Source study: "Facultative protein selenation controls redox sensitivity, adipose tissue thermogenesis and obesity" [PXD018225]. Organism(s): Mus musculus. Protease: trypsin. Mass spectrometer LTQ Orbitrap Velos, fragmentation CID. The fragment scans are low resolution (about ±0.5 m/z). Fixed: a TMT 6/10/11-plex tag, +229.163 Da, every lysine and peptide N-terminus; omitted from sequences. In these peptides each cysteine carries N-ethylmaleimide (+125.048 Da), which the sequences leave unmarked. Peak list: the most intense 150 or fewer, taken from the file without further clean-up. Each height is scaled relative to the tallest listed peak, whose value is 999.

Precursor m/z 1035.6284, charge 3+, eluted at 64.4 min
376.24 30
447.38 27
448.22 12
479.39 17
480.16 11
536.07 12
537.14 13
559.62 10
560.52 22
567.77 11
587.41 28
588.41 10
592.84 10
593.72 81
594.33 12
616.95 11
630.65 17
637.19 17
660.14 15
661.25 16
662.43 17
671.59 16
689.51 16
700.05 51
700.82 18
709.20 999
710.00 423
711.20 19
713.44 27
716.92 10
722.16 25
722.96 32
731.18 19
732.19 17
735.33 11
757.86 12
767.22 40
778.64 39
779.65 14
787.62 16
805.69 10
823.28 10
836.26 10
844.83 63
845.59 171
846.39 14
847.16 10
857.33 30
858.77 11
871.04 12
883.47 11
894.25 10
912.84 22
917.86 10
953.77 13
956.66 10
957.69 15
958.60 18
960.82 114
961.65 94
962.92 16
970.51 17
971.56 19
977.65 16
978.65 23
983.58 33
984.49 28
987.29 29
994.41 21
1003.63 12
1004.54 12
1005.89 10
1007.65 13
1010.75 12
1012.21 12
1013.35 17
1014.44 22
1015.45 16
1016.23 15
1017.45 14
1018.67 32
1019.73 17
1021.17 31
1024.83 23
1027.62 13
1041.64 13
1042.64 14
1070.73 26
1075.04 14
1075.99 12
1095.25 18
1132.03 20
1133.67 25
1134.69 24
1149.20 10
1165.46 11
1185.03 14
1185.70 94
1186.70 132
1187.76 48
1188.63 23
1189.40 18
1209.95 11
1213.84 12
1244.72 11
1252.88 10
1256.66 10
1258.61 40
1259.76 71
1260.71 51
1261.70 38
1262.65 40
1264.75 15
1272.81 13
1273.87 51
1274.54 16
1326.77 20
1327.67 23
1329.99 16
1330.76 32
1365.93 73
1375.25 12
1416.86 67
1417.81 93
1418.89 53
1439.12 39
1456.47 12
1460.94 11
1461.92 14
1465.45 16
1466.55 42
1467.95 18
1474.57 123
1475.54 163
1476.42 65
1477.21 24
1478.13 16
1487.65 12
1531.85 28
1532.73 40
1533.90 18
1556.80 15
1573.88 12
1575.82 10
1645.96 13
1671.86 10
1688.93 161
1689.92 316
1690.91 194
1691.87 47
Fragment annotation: 376.24: y1, 447.38: y2, 560.52: y3, 1133.67: y6, 1416.86: y9, 709.20: y9^2, 1531.85: y10, 960.82: y14^2, 1259.76: y20^2, 587.41: b1, 1070.73: b6, 1185.70: b7, 593.72: b7^2, 1688.93: b12, 713.44: b3-H2O, 588.41: b1 isotope
Peptide: KGSLLIDSSTIDPSVSKELAK, 0.99
Molecular formula: C127[13C]16H246N28[15N]4O42
Theoretical neutral mass: 3103.8516 Da
Mass error: +3.8 ppm
Explained intensity: 30%
Bond coverage: 9 of 20
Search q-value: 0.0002
Source protein: 3-hydroxyisobutyrate dehydrogenase, mitochondrial (Hibadh, Q99L13)
Location: 124-144
Protein's organism: Mus musculus
Neutral mass: 3103.863 Da